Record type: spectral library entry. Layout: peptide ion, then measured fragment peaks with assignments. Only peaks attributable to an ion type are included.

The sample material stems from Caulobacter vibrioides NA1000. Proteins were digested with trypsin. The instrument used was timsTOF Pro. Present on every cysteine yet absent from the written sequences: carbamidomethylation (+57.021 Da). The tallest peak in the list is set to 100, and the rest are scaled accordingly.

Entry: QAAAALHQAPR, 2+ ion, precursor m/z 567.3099
m/z=253.127 i=17 ann=b3-H2O
m/z=272.175 i=7 ann=y2
m/z=297.154 i=18 ann=internal QAP
m/z=304.669 i=11 ann=y5++
m/z=322.186 i=13 ann=internal ALH
m/z=325.146 i=22 ann=b4-NH3
m/z=326.179 i=6 ann=y3-NH3
m/z=343.206 i=13 ann=y3
m/z=395.204 i=23 ann=b5-H2O
m/z=396.189 i=34 ann=b5-NH3
m/z=432.253 i=8 ann=y8++
m/z=453.256 i=14 ann=y4-H2O
m/z=467.769 i=24 ann=y9++
m/z=471.263 i=30 ann=y4
m/z=503.283 i=7 ann=y10++
m/z=558.311 i=56 ann=p-H2O++
m/z=558.800 i=100 ann=p-NH3++
m/z=608.327 i=76 ann=y5
m/z=646.321 i=9 ann=b7-NH3
m/z=704.371 i=6 ann=y6-NH3
m/z=721.408 i=65 ann=y6
m/z=773.419 i=8 ann=b8-H2O
m/z=774.395 i=29 ann=b8-NH3
m/z=792.455 i=53 ann=y7
m/z=844.440 i=7 ann=b9-H2O
m/z=863.477 i=25 ann=y8
m/z=934.511 i=50 ann=y9
m/z=1005.566 i=19 ann=y10
m/z=1133.623 i=31 ann=p
P(correct): 99%